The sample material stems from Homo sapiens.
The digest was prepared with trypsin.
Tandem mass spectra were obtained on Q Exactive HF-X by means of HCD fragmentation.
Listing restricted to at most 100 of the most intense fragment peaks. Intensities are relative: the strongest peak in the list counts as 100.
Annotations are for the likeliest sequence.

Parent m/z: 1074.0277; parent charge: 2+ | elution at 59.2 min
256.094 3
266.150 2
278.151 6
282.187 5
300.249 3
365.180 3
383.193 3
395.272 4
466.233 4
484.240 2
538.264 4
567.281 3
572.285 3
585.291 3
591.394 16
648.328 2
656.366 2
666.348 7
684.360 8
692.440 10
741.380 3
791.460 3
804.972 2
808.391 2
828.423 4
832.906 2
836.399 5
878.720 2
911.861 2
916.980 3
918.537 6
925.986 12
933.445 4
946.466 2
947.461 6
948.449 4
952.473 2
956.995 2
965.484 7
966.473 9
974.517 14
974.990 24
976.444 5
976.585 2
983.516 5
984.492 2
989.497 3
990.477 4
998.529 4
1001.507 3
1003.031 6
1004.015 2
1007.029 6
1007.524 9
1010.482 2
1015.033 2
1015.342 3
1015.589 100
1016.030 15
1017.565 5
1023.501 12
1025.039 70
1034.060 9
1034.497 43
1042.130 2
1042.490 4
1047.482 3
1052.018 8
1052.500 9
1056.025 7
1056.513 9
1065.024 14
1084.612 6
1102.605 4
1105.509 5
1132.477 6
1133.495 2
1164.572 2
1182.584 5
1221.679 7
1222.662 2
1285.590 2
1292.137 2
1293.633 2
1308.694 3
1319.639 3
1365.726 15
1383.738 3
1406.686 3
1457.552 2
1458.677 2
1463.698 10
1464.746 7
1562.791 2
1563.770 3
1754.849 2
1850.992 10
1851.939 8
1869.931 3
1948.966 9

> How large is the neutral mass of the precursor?
The neutral mass is 2146.041 Da, from (m/z − 1.00728) × 2.

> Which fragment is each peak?
278.151: b3-H2O
282.187: y2
365.180: b4-H2O
383.193: b4
395.272: y3
466.233: b5-H2O
484.240: b5
567.281: b6-H2O
585.291: b6
591.394: y5
656.366: a7
666.348: b7-H2O
684.360: b7
692.440: y6
741.380: b8
828.423: b9
918.537: y8
925.986: y18-H3PO4++
933.445: b18++
947.461: b10-H2O
965.484: b10
966.473: y18-NH3++
974.517: y19-H3PO4++
974.990: y18++
1015.589: y9
1023.501: y19++
1025.039: p-H3PO4++
1034.497: b11-H3PO4
1065.024: p-H2O++
1084.612: y10-H3PO4
1132.477: b11
1164.572: y10-H2O
1182.584: y10
1221.679: y11-H3PO4
1308.694: y12-H3PO4
1319.639: y11
1365.726: y13-H3PO4
1406.686: y12
1458.677: b15-H3PO4
1463.698: y13
1562.791: y14
1850.992: y18-H3PO4
1948.966: y18

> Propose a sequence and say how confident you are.
* TPPSTTVGSHS(+79.97)PPETPVLTR(+6.02) (0.99)